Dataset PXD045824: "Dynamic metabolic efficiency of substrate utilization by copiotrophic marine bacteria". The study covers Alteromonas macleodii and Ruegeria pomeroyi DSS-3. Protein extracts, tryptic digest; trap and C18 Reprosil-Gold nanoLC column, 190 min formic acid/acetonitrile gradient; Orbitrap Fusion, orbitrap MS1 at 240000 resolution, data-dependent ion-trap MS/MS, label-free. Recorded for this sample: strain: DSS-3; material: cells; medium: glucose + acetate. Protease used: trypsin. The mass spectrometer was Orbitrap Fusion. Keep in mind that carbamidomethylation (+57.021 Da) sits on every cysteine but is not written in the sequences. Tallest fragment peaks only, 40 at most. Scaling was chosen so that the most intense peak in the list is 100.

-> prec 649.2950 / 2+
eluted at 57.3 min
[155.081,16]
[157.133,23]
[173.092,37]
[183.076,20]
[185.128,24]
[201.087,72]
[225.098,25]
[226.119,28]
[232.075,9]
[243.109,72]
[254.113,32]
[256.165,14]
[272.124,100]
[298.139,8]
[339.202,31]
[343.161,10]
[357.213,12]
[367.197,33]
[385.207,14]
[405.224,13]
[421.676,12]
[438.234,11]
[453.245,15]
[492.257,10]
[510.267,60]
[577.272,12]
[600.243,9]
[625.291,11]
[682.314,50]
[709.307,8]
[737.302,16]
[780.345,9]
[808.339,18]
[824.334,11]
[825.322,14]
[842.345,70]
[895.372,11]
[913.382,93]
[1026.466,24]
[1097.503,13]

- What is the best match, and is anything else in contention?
  1. EAALACGDGPIHS (0.99)

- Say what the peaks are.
  155.081: GP internal, 157.133: AL-CO internal, 173.092: a2, 183.076: b2-H2O, 185.128: AL internal, 201.087: b2, 225.098: y2-H2O, 232.075: AC internal, 243.109: y2, 254.113: b3-H2O, 256.165: AAL internal, 272.124: b3, 357.213: a4, 367.197: b4-H2O, 385.207: b4, 405.224: GPIH internal, 421.676: y8++, 438.234: b5-H2O, 453.245: y4, 492.257: y5-H2O, 510.267: y5, 625.291: y6, 682.314: y7, 824.334: y8-H2O, 842.345: y8, 895.372: y9-H2O, 913.382: y9, 1026.466: y10, 1097.503: y11

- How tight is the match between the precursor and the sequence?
  We calculate m/z 649.2957, so the error is -1.1 ppm.

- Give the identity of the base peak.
  mz=272.124; ion=b3; description=the first 3 residues (EAA), charge 1+

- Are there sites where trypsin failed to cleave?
  There are none.